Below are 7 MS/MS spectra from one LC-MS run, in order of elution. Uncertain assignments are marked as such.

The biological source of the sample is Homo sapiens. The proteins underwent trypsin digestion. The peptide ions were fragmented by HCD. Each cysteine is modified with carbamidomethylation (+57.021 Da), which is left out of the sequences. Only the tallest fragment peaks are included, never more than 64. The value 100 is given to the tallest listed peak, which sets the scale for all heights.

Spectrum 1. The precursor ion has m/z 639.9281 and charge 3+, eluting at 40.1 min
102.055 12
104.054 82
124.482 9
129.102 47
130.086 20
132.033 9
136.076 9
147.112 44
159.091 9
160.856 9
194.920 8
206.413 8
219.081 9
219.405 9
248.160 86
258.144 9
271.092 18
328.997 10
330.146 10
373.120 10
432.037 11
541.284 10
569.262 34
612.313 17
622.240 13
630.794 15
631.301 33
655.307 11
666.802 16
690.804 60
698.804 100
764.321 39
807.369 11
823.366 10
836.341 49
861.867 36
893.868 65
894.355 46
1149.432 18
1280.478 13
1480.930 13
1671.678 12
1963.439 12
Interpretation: MDGSMPSEM(ox)ESSRNDTK
How sure: 0.70
Other possibilities: MDGSM(ox)PSEMESSRNDTK (0.20)
Too few site-determining ions to place the modification firmly.
Peak annotations (first sequence):
147.112,y1+ +K
248.160,y2+ +T
698.804,y12++
764.321,y13++ +M
1671.678,y15+ +GS
836.341,y15++
893.868,y16++ +D
129.102,y1-H2O+
130.086,y1-NH3+
666.802,y12-CH4SO++
861.867,y16-CH4SO++
373.120,b4-H2O+
219.081,a2+
102.055,immonium E
104.054,immonium M

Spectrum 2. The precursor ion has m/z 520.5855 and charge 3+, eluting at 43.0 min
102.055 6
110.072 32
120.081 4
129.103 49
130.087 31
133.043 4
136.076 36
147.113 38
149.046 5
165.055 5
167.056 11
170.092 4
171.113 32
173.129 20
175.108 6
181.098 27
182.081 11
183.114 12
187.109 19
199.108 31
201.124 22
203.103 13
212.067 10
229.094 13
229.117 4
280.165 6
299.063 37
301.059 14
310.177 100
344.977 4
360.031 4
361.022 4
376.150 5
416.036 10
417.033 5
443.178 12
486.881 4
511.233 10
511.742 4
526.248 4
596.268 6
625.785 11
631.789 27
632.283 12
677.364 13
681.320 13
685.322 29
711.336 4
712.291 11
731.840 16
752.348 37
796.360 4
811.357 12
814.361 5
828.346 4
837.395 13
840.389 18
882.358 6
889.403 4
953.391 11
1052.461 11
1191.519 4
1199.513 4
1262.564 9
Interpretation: PTVATSNHPETDYK
How sure: 0.99
Modifications: none | Precursor mass error: +5.3 ppm | Protein's organism: Homo sapiens
Peak annotations:
147.113,y1+ +K
310.177,y2+ +Y
526.248,y4+ +TD
752.348,y6+ +PE
889.403,y7+ +H
1191.519,y10+ +TSN
596.268,y10++
1262.564,y11+ +A
631.789,y11++
681.320,y12++ +V
731.840,y13++ +T
199.108,b2+ +PT
625.785,b12++
129.103,y1-H2O+
130.087,y1-NH3+
181.098,b2-H2O+
280.165,b3-H2O+
171.113,a2+
173.129,int TV-CO
183.114,int TV-H2O
201.124,int TV
443.178,int PETD
102.055,immonium E
110.072,immonium H
136.076,immonium Y

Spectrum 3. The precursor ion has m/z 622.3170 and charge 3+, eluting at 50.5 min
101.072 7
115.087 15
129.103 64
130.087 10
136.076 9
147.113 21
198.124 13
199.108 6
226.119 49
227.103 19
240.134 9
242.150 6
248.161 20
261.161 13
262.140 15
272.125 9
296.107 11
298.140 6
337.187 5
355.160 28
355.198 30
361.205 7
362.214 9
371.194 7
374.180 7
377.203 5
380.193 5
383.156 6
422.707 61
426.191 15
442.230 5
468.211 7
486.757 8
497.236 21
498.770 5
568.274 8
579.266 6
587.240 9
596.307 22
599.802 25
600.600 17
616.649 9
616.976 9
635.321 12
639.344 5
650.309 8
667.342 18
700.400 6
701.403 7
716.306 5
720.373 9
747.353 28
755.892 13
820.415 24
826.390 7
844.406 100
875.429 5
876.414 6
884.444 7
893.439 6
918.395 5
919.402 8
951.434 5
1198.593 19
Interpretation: PQEAAVAPEKPPASDETK
How sure: 0.99
Modifications: none | Precursor mass error: +4.2 ppm | Protein's organism: Homo sapiens
Peak annotations:
147.113,y1+ +K
248.161,y2+ +T
377.203,y3+ +E
579.266,y5+ +SD
747.353,y7+ +PA
374.180,y7++
844.406,y8+ +P
422.707,y8++
486.757,y9++ +K
1198.593,y11+ +PE
599.802,y11++
635.321,y12++ +A
720.373,y14++ +AV
755.892,y15++ +A
820.415,y16++ +E
884.444,y17++ +Q
226.119,b2+ +PQ
355.160,b3+ +E
497.236,b5+ +AA
596.307,b6+ +V
667.342,b7+ +A
893.439,b9+ +PE
129.103,y1-H2O+
130.087,y1-NH3+
826.390,y8-H2O+
875.429,b9-H2O+
876.414,b9-NH3+
198.124,a2+
639.344,a7+
199.108,int PE-CO
227.103,int PE
242.150,int AAV
272.125,int EAA
298.140,int APE
337.187,int PEK-H2O
355.198,int PEK
371.194,int EAAV
468.211,int PPASD
101.072,immonium Q

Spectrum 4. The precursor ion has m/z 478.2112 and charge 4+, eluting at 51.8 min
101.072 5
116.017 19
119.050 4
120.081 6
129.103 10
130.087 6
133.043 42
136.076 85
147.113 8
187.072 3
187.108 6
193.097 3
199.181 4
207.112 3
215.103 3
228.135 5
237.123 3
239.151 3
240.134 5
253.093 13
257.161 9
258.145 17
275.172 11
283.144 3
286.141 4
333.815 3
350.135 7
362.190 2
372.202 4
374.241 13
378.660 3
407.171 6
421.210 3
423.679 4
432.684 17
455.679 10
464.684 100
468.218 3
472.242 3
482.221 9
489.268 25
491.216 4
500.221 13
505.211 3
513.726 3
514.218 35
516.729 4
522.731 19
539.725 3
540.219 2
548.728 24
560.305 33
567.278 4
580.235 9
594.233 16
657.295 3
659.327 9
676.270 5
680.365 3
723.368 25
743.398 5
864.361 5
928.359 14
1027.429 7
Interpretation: DHM(ox)REAGDVCYADVQK
How sure: 0.99
Modifications: oxidation on M3 | Precursor mass error: +3.3 ppm | Protein's organism: Homo sapiens
Peak annotations:
147.113,y1+ +K
275.172,y2+ +Q
374.241,y3+ +V
489.268,y4+ +D
560.305,y5+ +A
723.368,y6+ +Y
362.190,y6++
253.093,b2+ +DH
378.660,b6++
407.171,b7++ +G
928.359,b8+ +D
464.684,b8++
1027.429,b9+ +V
514.218,b9++
594.233,b10++ +C
129.103,y1-H2O+
130.087,y1-NH3+
257.161,y2-H2O+
258.145,y2-NH3+
472.242,y4-NH3+
864.361,b8-CH4SO+
455.679,b8-H2O++
505.211,b9-H2O++
187.072,int AD
187.108,int DV-CO
215.103,int DV
228.135,int VQ
286.141,int ADV
350.135,int YAD
101.072,immonium Q
133.043,immonium C(cam)
136.076,immonium Y

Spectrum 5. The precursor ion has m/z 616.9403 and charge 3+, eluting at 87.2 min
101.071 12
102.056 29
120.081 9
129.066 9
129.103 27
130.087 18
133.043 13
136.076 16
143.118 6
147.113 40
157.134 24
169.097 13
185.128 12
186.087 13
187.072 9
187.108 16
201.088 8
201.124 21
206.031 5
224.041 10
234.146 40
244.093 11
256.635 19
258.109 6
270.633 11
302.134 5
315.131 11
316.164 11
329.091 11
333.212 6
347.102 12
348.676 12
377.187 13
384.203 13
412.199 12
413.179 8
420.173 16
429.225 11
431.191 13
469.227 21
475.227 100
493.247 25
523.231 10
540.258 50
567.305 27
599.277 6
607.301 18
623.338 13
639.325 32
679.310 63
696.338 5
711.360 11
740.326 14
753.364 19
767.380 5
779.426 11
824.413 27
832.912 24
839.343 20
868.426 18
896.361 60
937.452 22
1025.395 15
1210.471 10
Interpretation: PAGWQVGGAQ(deam)GCGECVSK
How sure: 0.99
Modifications: deamidation on Q10 | Precursor mass error: +3.2 ppm | Protein's organism: Homo sapiens
Peak annotations:
147.113,y1+ +K
234.146,y2+ +S
333.212,y3+ +V
493.247,y4+ +C
679.310,y6+ +GE
839.343,y7+ +C
420.173,y7++
896.361,y8+ +G
1025.395,y9+ +Q(deam)
1210.471,y12+ +GGA
169.097,b2+ +PA
412.199,b4+ +GW
540.258,b5+ +Q
639.325,b6+ +V
696.338,b7+ +G
753.364,b8+ +G
824.413,b9+ +A
129.103,y1-H2O+
130.087,y1-NH3+
475.227,y4-H2O+
523.231,b5-NH3+
384.203,a4+
129.066,int AG
186.087,int GGA
187.072,int Q(deam)G
187.108,int VS
201.088,int AQ(deam)
258.109,int GAQ(deam)
315.131,int GGAQ(deam)
347.102,int Q(deam)GC
101.071,immonium Q
102.056,immonium E
133.043,immonium C(cam)

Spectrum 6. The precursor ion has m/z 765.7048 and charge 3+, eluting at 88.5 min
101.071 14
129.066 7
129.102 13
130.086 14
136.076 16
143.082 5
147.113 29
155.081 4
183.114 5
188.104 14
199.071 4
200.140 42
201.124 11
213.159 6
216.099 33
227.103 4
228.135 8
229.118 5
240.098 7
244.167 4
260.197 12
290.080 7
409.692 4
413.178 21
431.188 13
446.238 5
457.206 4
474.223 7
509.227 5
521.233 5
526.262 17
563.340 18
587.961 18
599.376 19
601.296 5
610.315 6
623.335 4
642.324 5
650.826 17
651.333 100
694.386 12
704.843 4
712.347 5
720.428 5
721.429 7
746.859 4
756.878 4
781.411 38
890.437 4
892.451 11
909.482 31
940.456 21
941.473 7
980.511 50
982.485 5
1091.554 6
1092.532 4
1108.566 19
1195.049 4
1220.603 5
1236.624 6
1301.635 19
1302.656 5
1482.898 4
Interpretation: NTNTINN(deam)GTQQQAQSMTTTIK
How sure: 0.80
Other possibilities: NTNTIN(deam)NGTQQQAQSMTTTIK (0.15); NTNTINNGTQ(deam)QQAQSMTTTIK (0.05)
Too few site-determining ions to place the modification firmly.
Protein's organism: Homo sapiens
Peak annotations (first sequence):
147.113,y1+ +K
260.197,y2+ +I
563.340,y5+ +TTT
694.386,y6+ +M
781.411,y7+ +S
980.511,y9+ +AQ
1108.566,y10+ +Q
1236.624,y11+ +Q
216.099,b2+ +NT
431.188,b4+ +NT
129.102,y1-H2O+
130.086,y1-NH3+
892.451,y8-NH3+
446.238,y8-H2O++
199.071,b2-NH3+
413.178,b4-H2O+
526.262,b5-H2O+
188.104,a2+
200.140,int IN-CO
228.135,int IN
101.071,immonium Q

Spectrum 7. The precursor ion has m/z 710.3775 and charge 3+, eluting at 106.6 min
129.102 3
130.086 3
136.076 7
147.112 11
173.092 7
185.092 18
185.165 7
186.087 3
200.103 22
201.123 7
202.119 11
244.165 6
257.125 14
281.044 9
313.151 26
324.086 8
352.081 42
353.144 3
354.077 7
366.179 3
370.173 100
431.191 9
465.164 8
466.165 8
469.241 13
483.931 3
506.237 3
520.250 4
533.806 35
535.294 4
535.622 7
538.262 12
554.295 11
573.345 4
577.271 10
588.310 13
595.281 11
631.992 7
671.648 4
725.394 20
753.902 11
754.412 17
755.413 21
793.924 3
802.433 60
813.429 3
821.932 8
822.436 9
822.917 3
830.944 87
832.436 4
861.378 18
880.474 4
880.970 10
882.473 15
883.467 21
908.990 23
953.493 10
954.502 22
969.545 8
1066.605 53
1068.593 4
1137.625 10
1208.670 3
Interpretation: (ac)-AAQGVGPGPGSAAPPGLEAARQK
How sure: 0.99
Modifications: acetylation on the N-terminus | Precursor mass error: +3.8 ppm
Peak annotations:
147.112,y1+ +K
573.345,y5+
969.545,y9+
1066.605,y10+ +P
533.806,y10++
1137.625,y11+ +A
1208.670,y12+ +A
725.394,y15++ +PGS
753.902,y16++ +G
802.433,y17++ +P
830.944,y18++ +G
880.474,y19++ +V
908.990,y20++ +G
185.092,b2+ +(ac)-AA
313.151,b3+ +Q
370.173,b4+ +G
469.241,b5+ +V
129.102,y1-H2O+
130.086,y1-NH3+
793.924,y17-NH3++
821.932,y18-H2O++
822.436,y18-NH3++
353.144,b4-NH3+
186.087,int QG
200.103,int AQ
257.125,int AQG